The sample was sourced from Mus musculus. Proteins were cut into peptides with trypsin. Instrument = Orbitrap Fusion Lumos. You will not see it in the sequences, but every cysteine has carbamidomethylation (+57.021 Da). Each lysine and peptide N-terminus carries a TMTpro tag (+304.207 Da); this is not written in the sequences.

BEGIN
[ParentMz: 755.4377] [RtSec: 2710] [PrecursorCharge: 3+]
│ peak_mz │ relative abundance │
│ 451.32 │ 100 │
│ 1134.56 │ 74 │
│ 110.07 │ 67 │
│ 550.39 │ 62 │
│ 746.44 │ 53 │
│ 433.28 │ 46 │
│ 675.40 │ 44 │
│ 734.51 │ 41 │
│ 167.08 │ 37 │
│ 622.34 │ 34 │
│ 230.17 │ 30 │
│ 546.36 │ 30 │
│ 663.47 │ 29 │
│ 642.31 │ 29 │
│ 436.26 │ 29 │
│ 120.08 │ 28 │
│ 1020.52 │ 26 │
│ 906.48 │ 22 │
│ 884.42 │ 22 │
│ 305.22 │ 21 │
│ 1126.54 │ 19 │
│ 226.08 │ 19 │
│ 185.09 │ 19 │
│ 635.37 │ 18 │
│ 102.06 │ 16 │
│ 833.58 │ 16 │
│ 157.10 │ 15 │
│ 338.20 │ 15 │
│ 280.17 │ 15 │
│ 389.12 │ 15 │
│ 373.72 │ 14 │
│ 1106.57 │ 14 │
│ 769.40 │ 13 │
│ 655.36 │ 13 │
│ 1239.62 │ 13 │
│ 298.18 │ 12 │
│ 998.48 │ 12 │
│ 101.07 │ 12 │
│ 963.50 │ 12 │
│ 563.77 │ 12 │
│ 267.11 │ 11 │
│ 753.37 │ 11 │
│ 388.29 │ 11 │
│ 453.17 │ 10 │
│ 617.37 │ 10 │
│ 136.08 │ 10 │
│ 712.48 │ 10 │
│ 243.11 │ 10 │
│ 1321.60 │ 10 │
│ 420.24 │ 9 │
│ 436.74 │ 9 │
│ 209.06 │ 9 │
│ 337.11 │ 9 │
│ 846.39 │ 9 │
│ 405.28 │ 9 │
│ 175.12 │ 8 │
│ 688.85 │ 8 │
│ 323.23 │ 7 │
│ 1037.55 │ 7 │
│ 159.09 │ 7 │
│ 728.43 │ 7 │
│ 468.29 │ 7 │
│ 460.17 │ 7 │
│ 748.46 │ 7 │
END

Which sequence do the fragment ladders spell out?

In neutral form, the 3+ precursor at m/z 755.4377 has a mass of 2263.291 Da.

y series | from C-terminus | start H2O + H+ (19.018):
y1 451.32: +432.30 = K(+304.21)
y2 550.39: +99.07 = V
y3 663.47: +113.08 = L/I
y4 734.51: +71.04 = A
y5 833.58: +99.07 = V
From the end of the y ladder to the whole peptide (MH+): 1430.72 = an unread stretch

Starting from a proton (1.007), the b series reads from the N-terminus:
b1 433.28: +432.27 = Q with the terminal +304.21
b2 546.36: +113.08 = L/I
b3 675.40: +129.04 = E
b4 746.44: +71.04 = A
b5 906.48: +160.04 = C(+57.02)
b6 963.50: +57.02 = G
b7 1020.52: +57.02 = G
b8 1134.56: +114.04 = N

Joining the ladders at b 1134.56 and y 833.58: 297.17 = an unread stretch

That gives QLEACGGN(297.17 Da)VALVK; these steps do not settle the rest. Mass does not tell L from I, so L stands for either.

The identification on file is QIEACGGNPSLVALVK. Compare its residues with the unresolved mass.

297.17: PSL, 297.169 by calculation
Whole peptide: calculated 2263.286 Da, measured 2263.291.

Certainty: firm
Marked peaks:
* 101.07 = immonium Q
* 102.06 = immonium E
* 157.10 = int(PS-CO)
* 167.08 = int(PS-H2O)
* 185.09 = int(PS)
* 280.17 = int(PSL-H2O)
* 298.18 = int(PSL)
* 305.22 = intact tag
* 389.12 = int(CGGN)
* 405.28 = a1
* 433.28 = b1
* 451.32 = y1
* 468.29 = int(PSLVA)
* 546.36 = b2
* 550.39 = y2
* 663.47 = y3
* 675.40 = b3
* 728.43 = b4-H2O
* 734.51 = y4
* 746.44 = b4
* 833.58 = y5
* 906.48 = b5
* 963.50 = b6
* 1020.52 = b7
* 1106.57 = a8
* 1134.56 = b8